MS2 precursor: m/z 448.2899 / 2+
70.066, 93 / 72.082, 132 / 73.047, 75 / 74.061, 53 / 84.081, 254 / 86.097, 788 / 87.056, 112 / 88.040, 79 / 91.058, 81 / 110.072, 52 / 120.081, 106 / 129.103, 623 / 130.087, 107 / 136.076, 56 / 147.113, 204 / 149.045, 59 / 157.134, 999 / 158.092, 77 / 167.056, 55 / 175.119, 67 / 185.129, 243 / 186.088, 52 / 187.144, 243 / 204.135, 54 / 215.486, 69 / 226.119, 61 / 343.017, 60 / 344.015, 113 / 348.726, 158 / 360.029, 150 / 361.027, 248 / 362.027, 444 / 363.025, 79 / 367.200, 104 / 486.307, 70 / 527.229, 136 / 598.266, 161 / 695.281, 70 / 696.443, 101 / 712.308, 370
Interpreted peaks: 175.12 y1 +R; 486.31 y4 +ITP; 696.44 y6 +PL; 348.73 y6^2+; 158.09 y1-17; 70.07 P immonium; 74.06 T immonium; 84.08 K-17 immonium; 86.10 L/I immonium
Peptide candidates: {"KAPLITPR": "90%"}
Molecular formula: C41H74N12O10; Calculated monoisotopic mass: 894.5651 Da; Precursor error: +0.2 ppm; Intensity explained: 24%; Backbone bonds with an ion: 3 of 7; Organism: Ectocarpus siliculosus; Measured neutral mass: 894.565 Da

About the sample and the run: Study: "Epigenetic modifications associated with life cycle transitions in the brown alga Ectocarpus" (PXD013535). The sample analysed here came from Ectocarpus siliculosus. Experimental condition: strain: Ec32; material: histones from isolated nuclei; extract: acid-extracted histones, SDS-PAGE gel band, protease digest. enzyme=trypsin. Precursors were fragmented using HCD; instrument: Q Exactive HF-X.